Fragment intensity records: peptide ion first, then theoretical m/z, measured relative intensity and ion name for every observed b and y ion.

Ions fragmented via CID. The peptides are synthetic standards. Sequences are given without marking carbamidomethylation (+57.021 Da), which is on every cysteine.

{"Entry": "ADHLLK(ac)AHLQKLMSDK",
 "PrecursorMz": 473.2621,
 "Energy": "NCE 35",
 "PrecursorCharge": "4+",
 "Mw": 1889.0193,
 "moz": [147.113,175.090,187.071,219.111,240.610,262.140,275.653,283.821,297.152,324.130,347.866,349.172,360.706,367.202,390.552,390.882,396.224,425.229,433.251,437.214,447.583,464.754,480.212,481.771,485.278,514.626,521.296,522.973,543.636,550.298,568.659,581.979,585.325,585.819,593.296,607.001,649.372,670.871,705.914,720.404,721.391,727.413,783.955,791.441,814.951,849.450,1041.584],
 "i": [6,3,4,3,3,5,2,2,15,14,2,22,4,9,2,9,4,5,3,14,12,100,28,8,27,4,4,43,3,21,56,42,24,10,19,6,15,17,2,3,3,8,3,2,1,1,1],
 "ion": ["y(1)","y(3)(2+)","b(2)","b(4)(2+)","y(4)(2+)","y(2)","b(5)(2+)","y(7)(3+)","y(5)(2+)","b(3)","b(9)(3+)","y(3)","b(6)(2+)","y(9)(3+)","b(10)(3+)","y(10)(3+)","b(7)(2+)","y(7)(2+)","b(11)(3+)","b(4)","y(11)(3+)","b(8)(2+)","y(4)","y(8)(2+)","y(12)(3+)","b(13)(3+)","b(9)(2+)","y(13)(3+)","b(14)(3+)","b(5)","y(14)(3+)","b(15)(3+)","b(10)(2+)","y(10)(2+)","y(5)","y(15)(3+)","b(11)(2+)","y(11)(2+)","b(12)(2+)","b(6)","y(6)","y(12)(2+)","y(13)(2+)","b(7)","b(14)(2+)","y(7)","b(9)"]}

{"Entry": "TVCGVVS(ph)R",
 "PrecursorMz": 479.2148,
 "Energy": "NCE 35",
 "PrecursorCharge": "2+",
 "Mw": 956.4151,
 "moz": [175.119,201.123,299.141,342.117,361.154,379.157,418.175,428.691,441.186,517.244,540.254,597.276,616.312,757.306,783.311],
 "i": [7,55,3,14,22,100,13,14,23,9,5,36,9,87,3],
 "ion": ["y(1)","b(2)","y(5)(2+)","y(2)","b(3)","y(6)(2+)","b(4)","y(7)(2+)","y(3)","b(5)","y(4)","y(5)","b(6)","y(6)","b(7)"]}

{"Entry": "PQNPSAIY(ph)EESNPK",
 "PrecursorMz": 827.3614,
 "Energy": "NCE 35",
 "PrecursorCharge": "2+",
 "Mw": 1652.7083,
 "moz": [244.166,340.162,358.208,437.214,445.241,524.246,530.223,565.742,574.283,595.283,609.258,657.784,703.326,708.367,714.806,778.835,946.355,951.397,1059.439,1080.440,1130.477,1209.482,1217.509,1296.514,1314.561,1410.557,1428.604],
 "i": [3,38,3,1,10,3,1,2,7,6,2,7,9,13,14,12,41,3,29,5,21,7,15,10,100,20,40],
 "ion": ["y(2)","b(3)","y(3)","b(4)","y(4)","b(5)","y(8)(2+)","y(9)(2+)","y(5)","b(6)","y(10)(2+)","y(11)(2+)","y(6)","b(7)","y(12)(2+)","y(13)(2+)","y(7)","b(8)","y(8)","b(9)","y(9)","b(10)","y(10)","b(11)","y(11)","b(12)","y(12)"]}

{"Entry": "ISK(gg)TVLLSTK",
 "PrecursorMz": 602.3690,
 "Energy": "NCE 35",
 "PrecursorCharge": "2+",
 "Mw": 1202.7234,
 "moz": [201.123,248.160,335.193,443.261,448.277,502.311,544.309,545.827,561.361,643.377,660.429,756.461,761.477,869.545,956.578,1003.615,1057.625,1090.647],
 "i": [3,5,36,22,32,93,8,100,28,9,21,18,59,29,6,12,5,7],
 "ion": ["b(2)","y(2)","y(3)","b(3)","y(4)","y(8)(2+)","b(4)","y(9)(2+)","y(5)","b(5)","y(6)","b(6)","y(7)","b(7)","b(8)","y(8)","b(9)","y(9)"]}

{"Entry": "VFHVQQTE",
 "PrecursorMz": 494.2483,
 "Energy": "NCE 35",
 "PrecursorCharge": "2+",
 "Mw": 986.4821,
 "moz": [148.060,249.108,377.167,384.203,420.722,483.271,604.294,611.330,739.389,741.353,840.436],
 "i": [27,67,27,27,80,27,13,60,100,7,87],
 "ion": ["y(1)","y(2)","y(3)","b(3)","b(7)(2+)","b(4)","y(5)","b(5)","b(6)","y(6)","b(7)"]}

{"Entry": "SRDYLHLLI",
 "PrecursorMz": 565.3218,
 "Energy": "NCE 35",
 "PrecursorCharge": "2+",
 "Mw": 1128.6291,
 "moz": [245.186,359.167,386.690,443.233,495.329,499.775,635.315,772.374,885.458,886.503],
 "i": [3,1,29,100,3,89,7,11,8,3],
 "ion": ["y(2)","b(3)","b(6)(2+)","b(7)(2+)","y(4)","b(8)(2+)","b(5)","b(6)","b(7)","y(7)"]}

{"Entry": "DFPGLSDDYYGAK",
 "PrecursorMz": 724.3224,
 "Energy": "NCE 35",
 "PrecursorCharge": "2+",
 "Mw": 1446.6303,
 "moz": [530.261,593.275,666.809,831.352,918.384,1088.490,1185.542],
 "i": [4,100,1,2,10,2,4],
 "ion": ["b(5)","y(11)(2+)","y(12)(2+)","y(7)","y(8)","y(10)","y(11)"]}